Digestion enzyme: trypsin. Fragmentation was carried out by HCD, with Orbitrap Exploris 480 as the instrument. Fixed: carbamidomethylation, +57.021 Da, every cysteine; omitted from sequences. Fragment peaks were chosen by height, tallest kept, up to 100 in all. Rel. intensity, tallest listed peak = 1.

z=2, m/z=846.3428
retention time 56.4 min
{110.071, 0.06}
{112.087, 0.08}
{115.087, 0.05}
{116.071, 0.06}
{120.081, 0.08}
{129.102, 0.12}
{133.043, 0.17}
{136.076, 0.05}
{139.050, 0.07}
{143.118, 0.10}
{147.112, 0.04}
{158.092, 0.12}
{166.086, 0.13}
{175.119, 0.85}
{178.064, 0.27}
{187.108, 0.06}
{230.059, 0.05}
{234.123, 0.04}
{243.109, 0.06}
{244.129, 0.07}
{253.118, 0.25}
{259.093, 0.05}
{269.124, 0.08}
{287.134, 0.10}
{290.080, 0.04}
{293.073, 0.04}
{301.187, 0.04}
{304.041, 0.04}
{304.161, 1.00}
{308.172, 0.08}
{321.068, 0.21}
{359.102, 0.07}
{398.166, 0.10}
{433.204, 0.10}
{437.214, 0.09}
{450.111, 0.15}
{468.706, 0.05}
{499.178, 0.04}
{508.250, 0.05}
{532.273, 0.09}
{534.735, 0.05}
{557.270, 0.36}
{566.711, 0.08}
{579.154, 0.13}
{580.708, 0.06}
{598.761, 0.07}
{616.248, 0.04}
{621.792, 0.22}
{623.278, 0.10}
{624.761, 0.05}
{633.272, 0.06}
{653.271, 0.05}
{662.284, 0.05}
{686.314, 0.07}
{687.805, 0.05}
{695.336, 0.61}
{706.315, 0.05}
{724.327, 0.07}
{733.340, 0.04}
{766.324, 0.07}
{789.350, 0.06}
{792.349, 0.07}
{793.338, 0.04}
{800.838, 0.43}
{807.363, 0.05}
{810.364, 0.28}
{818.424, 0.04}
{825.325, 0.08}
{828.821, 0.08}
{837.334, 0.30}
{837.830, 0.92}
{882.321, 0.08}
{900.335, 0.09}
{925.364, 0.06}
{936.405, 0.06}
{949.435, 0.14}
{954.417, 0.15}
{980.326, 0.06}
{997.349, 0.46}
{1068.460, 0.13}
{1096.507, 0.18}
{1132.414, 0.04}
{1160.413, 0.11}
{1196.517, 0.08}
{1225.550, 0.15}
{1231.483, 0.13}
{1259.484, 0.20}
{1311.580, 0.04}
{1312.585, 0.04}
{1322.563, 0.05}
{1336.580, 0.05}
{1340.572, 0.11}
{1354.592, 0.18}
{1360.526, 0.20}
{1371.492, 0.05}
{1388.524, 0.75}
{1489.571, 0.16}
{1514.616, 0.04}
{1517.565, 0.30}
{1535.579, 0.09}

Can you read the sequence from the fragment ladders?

The 2+ precursor ion, m/z 846.3428, has neutral mass 1690.671 Da.

y series, reading in from the C-terminus, initial value water plus a proton (19.018):
y1 175.119: +156.101 = R
y2 304.161: +129.042 = E
y3 433.204: +129.043 = E
y4 532.273: +99.069 = V
y5 695.336: +163.063 = Y
y6 810.364: +115.028 = D
Gap between the last y ion and the whole peptide (MH+): 881.31 = residues left unassigned

Reading the b ions from the N-terminus, with a proton (1.007) as the start:
b2 321.068: +320.061 = a mass that would fit C(+57.02) + C(+57.02)
b3 450.111: +129.043 = E
b4 579.154: +129.043 = E
b6 882.321: +303.167 = a gap that could be F + R
b7 997.349: +115.028 = D
b8 1160.413: +163.064 = Y
b9 1259.484: +99.071 = V
b10 1388.524: +129.040 = E
b11 1517.565: +129.041 = E
MH+ minus water minus the last b ion: 156.10 = R

These singly charged ions give only part of the sequence: {320.061}EE{303.167}DYVEER.

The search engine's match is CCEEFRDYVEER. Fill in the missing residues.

C(+57.02)C(+57.02) weighs 320.061, for the gap of 320.061.
FR weighs 303.170, for the gap of 303.167.
Whole peptide: calculated 1690.672 Da, measured 1690.671.

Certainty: 0.99
Assigned peaks:
m/z 175.119: y1
m/z 304.161: y2
m/z 433.204: y3
m/z 532.273: y4
m/z 695.336: y5
m/z 810.364: y6
m/z 557.270: y8 2+
m/z 621.792: y9 2+
m/z 686.314: y10 2+
m/z 766.324: y11 2+
m/z 321.068: b2
m/z 450.111: b3
m/z 579.154: b4
m/z 882.321: b6
m/z 997.349: b7
m/z 499.178: b7 2+
m/z 1160.413: b8
m/z 580.708: b8 2+
m/z 1259.484: b9
m/z 1388.524: b10
m/z 1517.565: b11
m/z 158.092: y1-NH3
m/z 287.134: y2-NH3
m/z 792.349: y6-H2O
m/z 793.338: y6-NH3
m/z 949.435: y7-NH3
m/z 1096.507: y8-NH3
m/z 1225.550: y9-NH3
m/z 1354.592: y10-NH3
m/z 1514.616: y11-NH3
m/z 980.326: b7-NH3
m/z 1371.492: b10-NH3
m/z 133.043: a1
m/z 293.073: a2
m/z 1132.414: a8
m/z 1231.483: a9
m/z 1360.526: a10
m/z 1489.571: a11
m/z 837.334: p-H2O 2+
m/z 837.830: p-NH3 2+
m/z 259.093: internal-EE
m/z 290.080: internal-CE
m/z 112.087: immonium R-NH3
m/z 120.081: immonium F
m/z 136.076: immonium Y